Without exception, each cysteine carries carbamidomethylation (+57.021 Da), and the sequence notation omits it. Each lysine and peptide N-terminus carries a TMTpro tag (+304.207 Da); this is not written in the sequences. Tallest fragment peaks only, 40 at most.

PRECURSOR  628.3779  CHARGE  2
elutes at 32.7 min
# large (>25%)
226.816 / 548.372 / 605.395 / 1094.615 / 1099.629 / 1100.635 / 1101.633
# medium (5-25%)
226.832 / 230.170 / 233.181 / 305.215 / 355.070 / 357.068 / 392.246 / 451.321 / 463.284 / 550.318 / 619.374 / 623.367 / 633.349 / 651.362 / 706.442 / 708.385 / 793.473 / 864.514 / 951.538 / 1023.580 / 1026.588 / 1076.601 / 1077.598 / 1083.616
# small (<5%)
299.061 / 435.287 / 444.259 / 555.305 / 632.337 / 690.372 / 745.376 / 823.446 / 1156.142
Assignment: SASTGPK (confidence 0.99)
Monoisotopic mass: 1254.7429 Da
Error: -1.3 ppm
Backbone bonds with an ion: 6 of 6
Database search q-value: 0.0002
Taxon: Bdellovibrio bacteriovorus
Marked peaks:
- 305.215: cleaved tag
- 392.246: b(1)+
- 435.287: a(2)+
- 451.321: y(1)+
- 463.284: b(2)+
- 548.372: y(2)+
- 550.318: b(3)+
- 605.395: y(3)+
- 619.374: prec-H2O++
- 623.367: a(4)+
- 633.349: b(4)-H2O+
- 651.362: b(4)+
- 690.372: b(5)-H2O+
- 706.442: y(4)+
- 708.385: b(5)+
- 793.473: y(5)+
- 864.514: y(6)+

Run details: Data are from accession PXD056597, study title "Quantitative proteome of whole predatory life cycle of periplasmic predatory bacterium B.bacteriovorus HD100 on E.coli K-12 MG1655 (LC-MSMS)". The sample originates from Bdellovibrio bacteriovorus HD100. The study measures the proteome of the predatory bacterium Bdellovibrio bacteriovorus HD100 across its whole predatory life cycle on Escherichia coli K-12 MG1655 prey, sampling from 15 min to 7 h after mixing, plus attack-phase predator and prey-only controls. Each biological replicate (five in total) was TMTpro 18-plex labelled with a pooled reference, then fractionated at high pH before LC-MS/MS. Recorded for this sample: strain: HD100 and K-12 MG1655; material: cell pellet; genotype: wild type; medium: Ca/HEPES buffer. Proteins were digested with trypsin. Measured on Orbitrap Fusion Lumos.